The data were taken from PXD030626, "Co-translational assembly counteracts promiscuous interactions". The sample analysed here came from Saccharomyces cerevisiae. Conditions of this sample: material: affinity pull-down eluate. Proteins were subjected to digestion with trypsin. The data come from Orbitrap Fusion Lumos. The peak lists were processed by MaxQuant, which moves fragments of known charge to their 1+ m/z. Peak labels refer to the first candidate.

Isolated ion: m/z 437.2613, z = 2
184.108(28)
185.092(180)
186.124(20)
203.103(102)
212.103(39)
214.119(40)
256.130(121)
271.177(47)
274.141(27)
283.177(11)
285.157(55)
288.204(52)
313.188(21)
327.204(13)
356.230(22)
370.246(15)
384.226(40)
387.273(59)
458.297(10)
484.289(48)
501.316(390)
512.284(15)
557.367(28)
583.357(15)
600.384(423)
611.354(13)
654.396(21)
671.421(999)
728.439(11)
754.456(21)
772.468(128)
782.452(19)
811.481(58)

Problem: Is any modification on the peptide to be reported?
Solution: None to report.

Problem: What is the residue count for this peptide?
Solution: It has 8 residues.

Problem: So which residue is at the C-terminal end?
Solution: Arginine (R).

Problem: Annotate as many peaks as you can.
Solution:
288.204,y(2) +IR
387.273,y(3) +V
501.316,y(4) +N
600.384,y(5) +V
671.421,y(6) +A
772.468,y(7) +T
203.103,b(2) +TT
274.141,b(3) +A
271.177,y(2)-NH3
370.246,y(3)-NH3
484.289,y(4)-NH3
583.357,y(5)-NH3
654.396,y(6)-NH3
754.456,y(7)-H2O
185.092,b(2)-H2O
256.130,b(3)-H2O
186.124,internal VN-CO
214.119,internal VN
285.157,internal AVN
313.188,internal VNV
327.204,internal NVI
384.226,internal AVNV

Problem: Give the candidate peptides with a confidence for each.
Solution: TTAVNVIR
Assignment confidence: high
Other contenders: nothing close

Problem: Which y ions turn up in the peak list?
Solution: y2, y3, y4, y5, y6 and y7.

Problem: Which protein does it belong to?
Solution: Multifunctional protein URA2 (URA2, P07259), residues 693 to 700.

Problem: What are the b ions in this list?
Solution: b2 and b3.